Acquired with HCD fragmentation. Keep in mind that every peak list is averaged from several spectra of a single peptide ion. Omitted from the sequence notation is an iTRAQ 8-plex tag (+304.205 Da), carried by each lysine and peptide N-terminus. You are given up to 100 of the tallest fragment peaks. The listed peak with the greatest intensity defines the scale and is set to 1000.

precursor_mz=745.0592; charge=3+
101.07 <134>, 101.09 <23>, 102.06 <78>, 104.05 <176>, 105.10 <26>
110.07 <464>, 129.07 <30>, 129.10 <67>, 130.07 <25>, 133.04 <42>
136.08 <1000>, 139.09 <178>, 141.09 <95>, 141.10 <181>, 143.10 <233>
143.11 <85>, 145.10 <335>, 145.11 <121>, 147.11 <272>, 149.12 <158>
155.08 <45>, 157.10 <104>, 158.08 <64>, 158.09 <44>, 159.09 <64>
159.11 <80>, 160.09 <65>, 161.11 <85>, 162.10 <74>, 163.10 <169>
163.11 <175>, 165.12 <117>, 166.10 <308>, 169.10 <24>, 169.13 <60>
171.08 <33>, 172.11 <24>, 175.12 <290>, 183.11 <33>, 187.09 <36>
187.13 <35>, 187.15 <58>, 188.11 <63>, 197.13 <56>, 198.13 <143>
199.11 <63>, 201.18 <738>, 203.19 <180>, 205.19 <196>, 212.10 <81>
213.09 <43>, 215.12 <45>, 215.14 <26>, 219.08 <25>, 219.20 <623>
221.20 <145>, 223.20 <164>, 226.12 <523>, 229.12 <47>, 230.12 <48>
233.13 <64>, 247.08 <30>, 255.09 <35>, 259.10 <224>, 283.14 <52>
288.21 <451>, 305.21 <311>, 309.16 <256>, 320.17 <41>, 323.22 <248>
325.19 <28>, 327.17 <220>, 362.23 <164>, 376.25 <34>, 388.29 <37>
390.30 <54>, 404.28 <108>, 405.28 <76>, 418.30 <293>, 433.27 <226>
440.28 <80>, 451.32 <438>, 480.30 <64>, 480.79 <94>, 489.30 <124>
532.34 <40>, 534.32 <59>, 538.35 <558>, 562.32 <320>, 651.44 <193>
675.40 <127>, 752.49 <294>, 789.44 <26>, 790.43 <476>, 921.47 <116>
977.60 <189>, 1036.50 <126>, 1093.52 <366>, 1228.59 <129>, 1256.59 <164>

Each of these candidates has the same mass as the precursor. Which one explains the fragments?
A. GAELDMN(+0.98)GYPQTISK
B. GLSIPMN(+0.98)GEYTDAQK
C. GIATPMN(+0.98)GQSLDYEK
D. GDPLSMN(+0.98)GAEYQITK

A, peptide GAELDMN(+0.98)GYPQTISK. The b and y ions that match come to 15 for A, 2 for B, 2 for C and 2 for D.

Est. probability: 0.99
Peaks accounted for:
* 101.07 = immonium Q
* 102.06 = immonium E
* 104.05 = immonium M
* 136.08 = immonium Y
* 305.21 = whole tag
* 309.16 = internal PQT-H2O
* 327.17 = internal PQT
* 362.23 = b1
* 405.28 = a2
* 433.27 = b2
* 451.32 = y1
* 480.30 = y6-H2O^2
* 480.79 = y6-NH3^2
* 489.30 = y6^2
* 534.32 = a3
* 538.35 = y2
* 562.32 = b3
* 651.44 = y3
* 675.40 = b4
* 752.49 = y4
* 790.43 = b5
* 921.47 = b6
* 977.60 = y6
* 1036.50 = b7
* 1093.52 = b8
* 1228.59 = a9
* 1256.59 = b9